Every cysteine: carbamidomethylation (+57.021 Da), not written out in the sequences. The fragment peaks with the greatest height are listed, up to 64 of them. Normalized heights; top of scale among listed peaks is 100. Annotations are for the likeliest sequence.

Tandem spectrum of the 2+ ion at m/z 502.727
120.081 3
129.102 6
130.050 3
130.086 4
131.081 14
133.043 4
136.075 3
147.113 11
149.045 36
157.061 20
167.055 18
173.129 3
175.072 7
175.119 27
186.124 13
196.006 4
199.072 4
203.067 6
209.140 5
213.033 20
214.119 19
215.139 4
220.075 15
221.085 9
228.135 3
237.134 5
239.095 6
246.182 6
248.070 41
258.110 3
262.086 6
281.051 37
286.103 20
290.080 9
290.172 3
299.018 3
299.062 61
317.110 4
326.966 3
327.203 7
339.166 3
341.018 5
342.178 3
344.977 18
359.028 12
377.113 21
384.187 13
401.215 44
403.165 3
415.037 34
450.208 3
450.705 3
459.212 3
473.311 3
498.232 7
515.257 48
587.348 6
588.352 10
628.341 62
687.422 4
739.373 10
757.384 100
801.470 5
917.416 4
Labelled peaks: 133.043 is imm C(cam), 175.119 is y1, 220.075 is a2, 228.135 is int(LN), 248.070 is b2, 262.086 is int(CE-28), 290.080 is int(CE), 377.113 is b3, 384.187 is y3-17, 401.215 is y3, 403.165 is int(CEL), 450.208 is y7-18(2+), 459.212 is y7(2+), 498.232 is y4-17, 515.257 is y4, 628.341 is y5, 739.373 is y6-18, 757.384 is y6, 917.416 is y7
Interpretation: SCELNPER, almost certain, 99%
Theoretical neutral mass: 1003.4393 Da
Backbone bonds with an ion: 6 of 7
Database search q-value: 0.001
Protein match: Dipeptidyl peptidase 4 (DPP4, P27487)
Taxon: Homo sapiens
Precursor neutral mass: 1003.439 Da
Termini: one end was not made by the enzyme
Residues whose order the peaks leave open: P6-E7

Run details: Sample source (organism): Homo sapiens. Products resuspended in water, centrifuged into soluble and insoluble fractions; SDS boiling, bead-beating, FASP trypsin/LysC digestion, C18 cleanup; label-free DDA on Vanquish Neo nanoLC with EASY-Spray C18 column and Orbitrap Exploris 480. Proteins were proteolysed with trypsin. Instrument: Orbitrap Exploris 480; fragmentation: HCD.